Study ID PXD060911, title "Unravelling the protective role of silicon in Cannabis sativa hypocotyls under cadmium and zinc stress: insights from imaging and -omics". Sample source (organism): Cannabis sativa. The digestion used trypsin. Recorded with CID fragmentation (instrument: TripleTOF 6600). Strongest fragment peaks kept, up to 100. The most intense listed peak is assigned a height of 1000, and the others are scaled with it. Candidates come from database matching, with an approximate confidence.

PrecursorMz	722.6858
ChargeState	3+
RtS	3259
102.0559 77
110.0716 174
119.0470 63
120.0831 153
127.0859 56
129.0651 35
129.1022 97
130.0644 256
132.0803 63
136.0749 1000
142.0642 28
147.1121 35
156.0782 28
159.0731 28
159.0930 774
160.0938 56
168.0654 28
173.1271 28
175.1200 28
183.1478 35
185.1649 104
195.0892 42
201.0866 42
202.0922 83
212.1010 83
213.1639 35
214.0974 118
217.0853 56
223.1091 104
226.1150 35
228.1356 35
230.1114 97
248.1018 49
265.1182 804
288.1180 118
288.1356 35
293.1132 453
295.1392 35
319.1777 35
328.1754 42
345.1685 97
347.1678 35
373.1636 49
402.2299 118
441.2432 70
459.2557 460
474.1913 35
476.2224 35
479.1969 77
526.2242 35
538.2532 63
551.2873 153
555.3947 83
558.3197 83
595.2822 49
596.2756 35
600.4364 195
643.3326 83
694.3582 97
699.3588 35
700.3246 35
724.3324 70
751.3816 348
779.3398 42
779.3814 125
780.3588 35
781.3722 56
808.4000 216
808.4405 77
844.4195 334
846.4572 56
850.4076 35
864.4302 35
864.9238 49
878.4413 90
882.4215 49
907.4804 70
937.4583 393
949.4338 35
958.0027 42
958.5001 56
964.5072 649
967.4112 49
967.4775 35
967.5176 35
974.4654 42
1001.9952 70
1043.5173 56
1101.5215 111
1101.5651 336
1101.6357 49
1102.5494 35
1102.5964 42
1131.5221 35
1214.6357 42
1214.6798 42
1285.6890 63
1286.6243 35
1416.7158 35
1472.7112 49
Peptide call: YEWWSEALHGVSYVGPGTK
How sure: 99%
PTMs: none
Monoisotopic mass: 2165.0218 Da
Mass error: +6.3 ppm
Explained intensity: 62%
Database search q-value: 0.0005
Interpreted peaks:
136.0749  imm. Y
265.1182  a2
159.0930  imm. W
964.5072  y10
459.2557  y5
293.1132  b2
937.4583  y17++
751.3816  y15++
1101.5651  y11
844.4195  y16++
110.0716  imm. H
551.2873  y11++
288.1180  SEA internal
402.2299  y4
129.1022  y1-H2O
345.1685  WW-CO internal
212.1010  GPG internal
558.3197  y6
102.0559  imm. E
479.1969  b3
441.2432  y5-H2O
907.4804  y9
1001.9952  y18++
1285.6890  y13
373.1636  WW internal
201.0866  EA internal
1214.6357  y12
147.1121  y1
699.3588  y14-NH3++